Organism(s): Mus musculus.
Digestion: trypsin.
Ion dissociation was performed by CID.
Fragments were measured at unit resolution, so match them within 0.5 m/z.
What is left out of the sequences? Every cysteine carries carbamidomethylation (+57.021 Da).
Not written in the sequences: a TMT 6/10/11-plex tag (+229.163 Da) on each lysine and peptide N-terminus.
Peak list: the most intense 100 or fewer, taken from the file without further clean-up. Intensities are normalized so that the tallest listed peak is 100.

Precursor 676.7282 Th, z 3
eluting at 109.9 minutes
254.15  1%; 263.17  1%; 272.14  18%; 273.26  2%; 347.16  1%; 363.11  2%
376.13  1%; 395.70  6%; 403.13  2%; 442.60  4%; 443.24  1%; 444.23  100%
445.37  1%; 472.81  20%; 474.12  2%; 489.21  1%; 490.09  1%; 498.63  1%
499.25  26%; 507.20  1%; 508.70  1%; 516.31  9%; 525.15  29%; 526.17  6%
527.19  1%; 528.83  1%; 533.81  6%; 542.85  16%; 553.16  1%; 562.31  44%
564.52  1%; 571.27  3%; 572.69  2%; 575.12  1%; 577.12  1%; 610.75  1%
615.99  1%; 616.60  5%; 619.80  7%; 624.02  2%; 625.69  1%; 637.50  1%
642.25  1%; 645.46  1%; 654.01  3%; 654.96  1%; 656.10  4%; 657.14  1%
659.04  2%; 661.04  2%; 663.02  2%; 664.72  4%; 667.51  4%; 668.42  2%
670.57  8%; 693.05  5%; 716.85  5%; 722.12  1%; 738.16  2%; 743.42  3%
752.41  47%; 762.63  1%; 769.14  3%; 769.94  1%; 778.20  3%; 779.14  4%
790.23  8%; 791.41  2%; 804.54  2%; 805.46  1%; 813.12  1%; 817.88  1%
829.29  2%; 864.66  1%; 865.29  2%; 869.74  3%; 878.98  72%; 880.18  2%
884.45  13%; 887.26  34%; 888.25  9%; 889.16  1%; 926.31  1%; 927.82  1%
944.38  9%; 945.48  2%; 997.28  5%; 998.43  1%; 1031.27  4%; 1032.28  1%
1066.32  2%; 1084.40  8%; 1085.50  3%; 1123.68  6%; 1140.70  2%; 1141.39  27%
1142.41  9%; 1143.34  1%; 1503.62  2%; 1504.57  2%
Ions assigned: 272.14 y2; 395.70 y8++; 444.23 y9++; 472.81 y10++; 499.25 a3 or b7++; 516.31 y11++; 525.15 y5; 526.17 y5 iso1; 542.85 b8++; 562.31 b9-H2O++; 571.27 b9++; 572.69 y12++; 619.80 b10++; 656.10 b4; 657.14 b4 iso1; 670.57 prec-H2O+++; 693.05 y7; 716.85 b12++; 752.41 b13++; 769.14 b5; 790.23 y8; 791.41 y8 iso1; 869.74 b16-H2O++; 878.98 b16++; 884.45 b6; 887.26 y9; 888.25 y9 iso1; 944.38 y10; 945.48 y10 iso1; 997.28 b7; 998.43 b7 iso1; 1031.27 y11; 1032.28 y11 iso1; 1066.32 b8-H2O; 1084.40 b8; 1085.50 b8 iso1; 1141.39 b9; 1142.41 b9 iso1; 1503.62 b13; 1504.57 b13 iso1
Top hit: LLAELDLSGPPPAPGVPR [0.99]
Formula: C90[13C]4H155N22[15N]O26; Error: +0.5 ppm; Matched intensity: 84%; Backbone bonds with an ion: 11 of 17; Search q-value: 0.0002; Organism: Mus musculus